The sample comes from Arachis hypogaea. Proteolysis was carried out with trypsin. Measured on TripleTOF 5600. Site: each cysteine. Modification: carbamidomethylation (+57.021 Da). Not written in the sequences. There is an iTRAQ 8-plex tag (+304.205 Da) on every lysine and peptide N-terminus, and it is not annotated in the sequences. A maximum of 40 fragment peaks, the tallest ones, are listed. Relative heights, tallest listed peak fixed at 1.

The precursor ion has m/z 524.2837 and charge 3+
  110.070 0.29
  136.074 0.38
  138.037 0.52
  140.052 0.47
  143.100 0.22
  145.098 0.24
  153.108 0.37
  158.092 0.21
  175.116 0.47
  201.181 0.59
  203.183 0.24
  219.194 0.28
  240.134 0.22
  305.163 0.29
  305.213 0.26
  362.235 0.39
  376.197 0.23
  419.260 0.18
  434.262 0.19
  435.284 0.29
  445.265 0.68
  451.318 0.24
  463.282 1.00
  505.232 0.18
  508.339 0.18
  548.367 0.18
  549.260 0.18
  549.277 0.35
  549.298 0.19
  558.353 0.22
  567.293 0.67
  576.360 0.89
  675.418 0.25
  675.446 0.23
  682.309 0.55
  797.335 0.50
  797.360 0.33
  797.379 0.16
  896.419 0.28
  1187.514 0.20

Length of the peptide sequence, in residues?
12 residues long.

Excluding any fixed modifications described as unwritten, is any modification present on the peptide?
Yes. Reportable: deamidation on N7.

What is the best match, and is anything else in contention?
GTIVVDN[Deamidated]SSAFR
Confidence: secure, 99%

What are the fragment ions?
175.12 (y1); 567.29 (y5); 682.31 (y6); 797.34 (y7); 896.42 (y8); 362.24 (b1); 463.28 (b2); 576.36 (b3); 675.45 (b4); 158.09 (y1-NH3); 305.16 (y2-NH3); 376.20 (y3-NH3); 549.28 (y5-H2O); 445.27 (b2-H2O); 558.35 (b3-H2O); 435.28 (a2); 548.37 (a3); 305.21 (whole tag)

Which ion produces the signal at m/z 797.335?
Identity of m/z 797.335: y7 - the last 7 residues (DNSSAFR), charge 1+.